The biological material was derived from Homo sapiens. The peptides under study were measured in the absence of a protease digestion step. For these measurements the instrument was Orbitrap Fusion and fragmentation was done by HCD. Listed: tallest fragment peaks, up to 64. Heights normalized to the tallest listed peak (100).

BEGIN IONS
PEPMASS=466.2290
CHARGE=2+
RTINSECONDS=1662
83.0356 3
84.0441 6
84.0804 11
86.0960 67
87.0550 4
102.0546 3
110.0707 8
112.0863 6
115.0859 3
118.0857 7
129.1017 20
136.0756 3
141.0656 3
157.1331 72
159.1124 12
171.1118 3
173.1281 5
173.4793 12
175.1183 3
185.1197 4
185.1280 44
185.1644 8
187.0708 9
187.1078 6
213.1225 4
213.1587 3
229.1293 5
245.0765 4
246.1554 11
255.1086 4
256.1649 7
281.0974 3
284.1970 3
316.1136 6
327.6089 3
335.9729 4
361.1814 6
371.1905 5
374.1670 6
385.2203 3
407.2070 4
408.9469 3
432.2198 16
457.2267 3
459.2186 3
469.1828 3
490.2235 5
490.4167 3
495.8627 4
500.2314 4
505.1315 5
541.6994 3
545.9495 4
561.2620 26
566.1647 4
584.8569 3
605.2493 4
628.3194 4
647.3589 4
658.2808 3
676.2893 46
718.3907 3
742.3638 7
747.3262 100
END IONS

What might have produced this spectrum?
ALADEADRA (high, 99%)

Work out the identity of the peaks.
747.3262 -> y7 | 157.1331 -> a2 | 86.0960 -> L/I immonium | 676.2893 -> y6 | 185.1280 -> b2 | 561.2620 -> y5 | 432.2198 -> y4 | 246.1554 -> y2 | 187.0708 -> internal AD | 256.1649 -> b3 | 374.1670 -> y7++ | 361.1814 -> y3 | 112.0863 -> R-NH3 immonium | 316.1136 -> internal ADE | 84.0441 -> E-H2O immonium | 371.1905 -> b4 | 229.1293 -> y2-NH3 | 245.0765 -> internal DE | 500.2314 -> b5 | 102.0546 -> E immonium | 457.2267 -> p-H2O++ | 658.2808 -> y6-H2O

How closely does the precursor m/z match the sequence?
Using the theoretical m/z of 466.2276, one obtains an error of +3.0 ppm.

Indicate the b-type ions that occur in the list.
b2, b3, b4 and b5.